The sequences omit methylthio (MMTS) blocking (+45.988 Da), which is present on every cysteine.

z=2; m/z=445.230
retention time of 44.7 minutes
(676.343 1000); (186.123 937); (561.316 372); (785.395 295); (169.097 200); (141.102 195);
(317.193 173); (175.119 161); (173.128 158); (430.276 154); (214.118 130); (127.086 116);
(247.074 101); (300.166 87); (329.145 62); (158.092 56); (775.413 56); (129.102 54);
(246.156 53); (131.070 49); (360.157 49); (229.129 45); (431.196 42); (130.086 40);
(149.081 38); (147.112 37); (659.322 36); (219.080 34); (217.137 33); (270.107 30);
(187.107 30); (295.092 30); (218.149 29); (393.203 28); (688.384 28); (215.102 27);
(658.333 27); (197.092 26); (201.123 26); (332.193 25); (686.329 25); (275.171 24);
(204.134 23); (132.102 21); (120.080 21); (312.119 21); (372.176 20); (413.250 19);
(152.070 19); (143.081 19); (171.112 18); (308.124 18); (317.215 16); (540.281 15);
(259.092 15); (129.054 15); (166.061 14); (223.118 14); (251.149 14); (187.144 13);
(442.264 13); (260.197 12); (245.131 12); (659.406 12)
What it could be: {"NVDMIAAR": "near certain"}
Mods: none
Molecular formula: C36H64N12O12S
Calculated monoisotopic mass: 888.4487 Da
Explained intensity: 69%
Bonds covered: 7 of 7
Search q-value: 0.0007
Measured neutral mass: 888.445 Da
Peak assignments: AA internal at 143.081 | y1-NH3 at 158.092 | y1 at 175.119 | a2 at 186.123 | VD-CO internal at 187.107 | b2-NH3 at 197.092 | b2 at 214.118 | VD internal at 215.102 | MI-CO internal at 217.137 | DM-CO internal at 219.080 | y2-NH3 at 229.129 | MI internal at 245.131 | y2 at 246.156 | DM internal at 247.074 | y3-NH3 at 300.166 | b3-NH3 at 312.119 | y3 at 317.193 | b3 at 329.145 | DMI internal at 360.157 | y4-NH3 at 413.250 | y4 at 430.276 | DMIA internal at 431.196 | y5 at 561.316 | y6-H2O at 658.333 | y6-NH3 at 659.322 | y6 at 676.343 | y7 at 775.413

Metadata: The sample originates from Marchantia polymorpha. Proteolysis was carried out with trypsin. Instrument used: Orbitrap Exploris 480. Fragmentation used: HCD.